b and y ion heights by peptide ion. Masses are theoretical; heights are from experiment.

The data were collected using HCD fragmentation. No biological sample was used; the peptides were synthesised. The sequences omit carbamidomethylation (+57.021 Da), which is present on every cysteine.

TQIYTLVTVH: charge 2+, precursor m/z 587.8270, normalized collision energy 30
230.114 ... 999 <b2>
832.456 ... 320 <y7>
945.540 ... 290 <y8>
343.198 ... 220 <b3>
356.193 ... 200 <y3>
156.077 ... 190 <y1>
669.393 ... 180 <y6>
455.261 ... 110 <y4>
255.145 ... 100 <y2>
568.345 ... 90 <y5>

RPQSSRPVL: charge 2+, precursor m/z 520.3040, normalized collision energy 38
883.500 ... 999 <y8>
356.696 ... 628 <b6^2>
556.284 ... 282 <b5>
442.253 ... 269 <y8^2>
454.757 ... 269 <b8^2>
786.447 ... 256 <y7>
658.388 ... 230 <y6>
328.223 ... 166 <y3>
132.102 ... 154 <y1>
254.161 ... 154 <b2>
382.220 ... 102 <b3>
469.252 ... 77 <b4>
571.356 ... 77 <y5>
231.170 ... 64 <y2>
405.222 ... 51 <b7^2>

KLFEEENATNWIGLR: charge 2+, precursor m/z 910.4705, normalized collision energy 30
345.224 ... 999 <y3>
1044.558 ... 799 <y9>
859.478 ... 700 <y7>
1173.601 ... 700 <y10>
930.516 ... 599 <y8>
1302.644 ... 500 <y11>
175.119 ... 400 <y1>
458.309 ... 400 <y4>
758.431 ... 400 <y6>
242.186 ... 300 <b2>
389.255 ... 300 <b3>
644.388 ... 300 <y5>
776.383 ... 300 <b6>
1431.686 ... 300 <y12>
518.297 ... 200 <b4>
647.340 ... 200 <b5>
961.463 ... 200 <b8>
890.425 ... 100 <b7>

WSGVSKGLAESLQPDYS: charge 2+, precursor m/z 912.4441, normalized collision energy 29
481.193 ... 999 <y4>
1343.695 ... 470 <b13>
269.113 ... 210 <y2>
1215.637 ... 110 <b12>
1015.521 ... 90 <b10>
815.441 ... 70 <b8>
609.251 ... 60 <y5>
886.478 ... 60 <b9>
1102.553 ... 60 <b11>
645.336 ... 50 <b6>
274.119 ... 40 <b2>
384.140 ... 40 <y3>
430.208 ... 40 <b4>
672.351 ... 40 <b13^2>
331.140 ... 30 <b3>
551.780 ... 30 <b11^2>
608.322 ... 20 <b12^2>
702.357 ... 20 <b7>
778.391 ... 20 <b15^2>
859.923 ... 20 <b16^2>
1307.648 ... 20 <y12>
1394.680 ... 20 <y13>
1555.775 ... 20 <b15>
517.241 ... 10 <b5>

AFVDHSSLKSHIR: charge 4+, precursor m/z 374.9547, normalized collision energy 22
426.902 ... 999 <y11^3>
475.925 ... 490 <y12^3>
590.315 ... 190 <y10^2>
393.879 ... 130 <y10^3>
355.537 ... 120 <y9^3>
532.802 ... 90 <y9^2>
219.113 ... 70 <b2>
464.272 ... 70 <y8^2>
512.294 ... 60 <y4>
256.651 ... 40 <y4^2>
639.849 ... 30 <y11^2>
175.119 ... 20 <y1>
420.756 ... 20 <y7^2>
425.262 ... 20 <y3>
288.203 ... 10 <y2>
320.698 ... 10 <y5^2>

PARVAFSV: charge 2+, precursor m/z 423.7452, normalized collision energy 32
642.372 ... 999 <b6>
495.304 ... 789 <b5>
205.118 ... 649 <y2>
118.086 ... 549 <y1>
729.404 ... 549 <b7>
749.430 ... 270 <y7>
248.156 ... 250 <b5^2>
325.198 ... 240 <b3>
424.267 ... 150 <b4>
321.690 ... 120 <b6^2>
365.206 ... 110 <b7^2>
678.393 ... 80 <y6>
169.097 ... 30 <b2>
352.187 ... 20 <y3>

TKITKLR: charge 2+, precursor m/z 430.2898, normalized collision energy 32
630.430 ... 999 <y5>
517.346 ... 559 <y4>
175.119 ... 280 <y1>
230.150 ... 230 <b2>
343.234 ... 100 <b3>
379.766 ... 100 <y6^2>
288.203 ... 60 <y2>
416.298 ... 60 <y3>
315.719 ... 30 <y5^2>
758.525 ... 20 <y6>

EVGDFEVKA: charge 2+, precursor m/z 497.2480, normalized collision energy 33
218.150 ... 999 <y2>
765.378 ... 759 <y7>
317.218 ... 529 <y3>
593.329 ... 450 <y5>
446.261 ... 250 <y4>
548.235 ... 210 <b5>
229.118 ... 130 <b2>
708.356 ... 100 <y6>
297.168 ... 90 <y5^2>
864.446 ... 20 <y8>

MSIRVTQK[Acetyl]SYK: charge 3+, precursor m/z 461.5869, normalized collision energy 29
626.356 ... 999 <y10^2>
582.840 ... 190 <y9^2>
147.113 ... 50 <y1>
310.176 ... 40 <y2>
397.208 ... 40 <y3>
567.314 ... 40 <y4>
526.298 ... 30 <y8^2>
219.080 ... 20 <b2>
695.372 ... 20 <y5>
796.420 ... 20 <y6>
895.488 ... 10 <y7>

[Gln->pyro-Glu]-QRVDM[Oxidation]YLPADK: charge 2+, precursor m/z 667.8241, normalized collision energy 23
430.230 ... 999 <y4>
905.419 ... 869 <b7>
1188.535 ... 360 <b10>
147.113 ... 250 <y1>
482.236 ... 240 <b4>
262.140 ... 210 <y2>
1073.508 ... 170 <b9>
853.412 ... 160 <y7>
792.334 ... 120 <b6>
543.314 ... 90 <y5>
268.140 ... 60 <b2>
1067.508 ... 40 <y9>
333.177 ... 30 <y3>
453.213 ... 30 <b7^2>
706.377 ... 30 <y6>
629.271 ... 20 <b5>

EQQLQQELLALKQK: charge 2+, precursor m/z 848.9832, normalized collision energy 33
587.388 ... 999 <y5>
403.266 ... 904 <y3>
1198.715 ... 833 <y10>
386.167 ... 809 <b3>
258.108 ... 714 <b2>
1070.657 ... 714 <y9>
516.350 ... 666 <y4>
275.171 ... 642 <y2>
1311.799 ... 619 <y11>
700.472 ... 571 <y6>
942.598 ... 547 <y8>
813.556 ... 476 <y7>
499.251 ... 404 <b4>
147.113 ... 309 <y1>
1439.858 ... 309 <y12>
720.433 ... 166 <y12^2>
997.495 ... 95 <b8>
656.403 ... 71 <y11^2>
755.368 ... 71 <b6>
884.411 ... 71 <b7>